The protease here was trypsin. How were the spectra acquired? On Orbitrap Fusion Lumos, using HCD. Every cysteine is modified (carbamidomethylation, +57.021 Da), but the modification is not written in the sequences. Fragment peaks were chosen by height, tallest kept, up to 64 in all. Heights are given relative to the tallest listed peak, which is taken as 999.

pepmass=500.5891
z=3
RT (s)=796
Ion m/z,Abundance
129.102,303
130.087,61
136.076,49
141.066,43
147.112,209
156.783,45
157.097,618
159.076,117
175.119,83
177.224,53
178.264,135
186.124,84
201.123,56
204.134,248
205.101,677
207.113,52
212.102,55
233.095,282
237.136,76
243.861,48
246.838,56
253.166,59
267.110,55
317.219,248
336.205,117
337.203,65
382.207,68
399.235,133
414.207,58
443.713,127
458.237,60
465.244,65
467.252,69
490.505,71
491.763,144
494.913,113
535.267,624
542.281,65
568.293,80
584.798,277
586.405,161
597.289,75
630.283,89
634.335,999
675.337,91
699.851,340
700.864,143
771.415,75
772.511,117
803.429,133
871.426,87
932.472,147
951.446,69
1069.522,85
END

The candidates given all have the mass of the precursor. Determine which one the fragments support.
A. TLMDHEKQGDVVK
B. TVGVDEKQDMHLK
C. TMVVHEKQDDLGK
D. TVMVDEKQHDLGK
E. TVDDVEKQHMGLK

Option: C; peptide: TMVVHEKQDDLGK. Number of matched b and y ions: 2 for A, 3 for B, 13 for C, 8 for D and 4 for E.

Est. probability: 0.99
Explained peaks:
129.102 → y1-H2O
130.087 → y1-NH3
147.112 → y1
186.124 → y2-H2O
204.134 → y2
205.101 → a2
233.095 → b2
237.136 → internal VH
267.110 → internal HE
317.219 → y3
336.205 → internal VVH
465.244 → internal VVHE
494.913 → prec-NH3+++
535.267 → y9++
568.293 → b5
584.798 → y10++
634.335 → y11++
675.337 → y6
699.851 → y12++
803.429 → y7
932.472 → y8
1069.522 → y9